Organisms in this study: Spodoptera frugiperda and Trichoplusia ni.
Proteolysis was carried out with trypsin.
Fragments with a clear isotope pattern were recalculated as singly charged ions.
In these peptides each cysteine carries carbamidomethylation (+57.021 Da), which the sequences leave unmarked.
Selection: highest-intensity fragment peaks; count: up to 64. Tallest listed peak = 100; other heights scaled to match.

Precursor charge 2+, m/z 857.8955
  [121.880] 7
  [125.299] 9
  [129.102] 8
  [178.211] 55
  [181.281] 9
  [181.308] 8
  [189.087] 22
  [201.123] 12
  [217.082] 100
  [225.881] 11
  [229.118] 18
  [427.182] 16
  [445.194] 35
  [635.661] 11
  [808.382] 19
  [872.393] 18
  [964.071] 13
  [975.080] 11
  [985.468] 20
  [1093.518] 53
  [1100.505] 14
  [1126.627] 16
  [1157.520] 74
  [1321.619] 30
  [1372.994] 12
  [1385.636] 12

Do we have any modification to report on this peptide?
Yes, the peptide bears oxidation on M11.

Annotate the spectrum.
872.393 y7; 985.468 y8; 1100.505 y9; 1157.520 y10; 1385.636 y12; 217.082 b2; 445.194 b4; 129.102 y1-H2O; 1093.518 y10-CH4SO; 427.182 b4-H2O; 189.087 a2; 201.123 internal IS; 229.118 internal ID

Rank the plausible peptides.
1) SEIDLGDISDM[Oxidation]FQTK (confidence 99%)

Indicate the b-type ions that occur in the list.
b2 and b4.

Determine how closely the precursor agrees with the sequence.
The computed m/z is 857.8956; the error is therefore -0.2 ppm.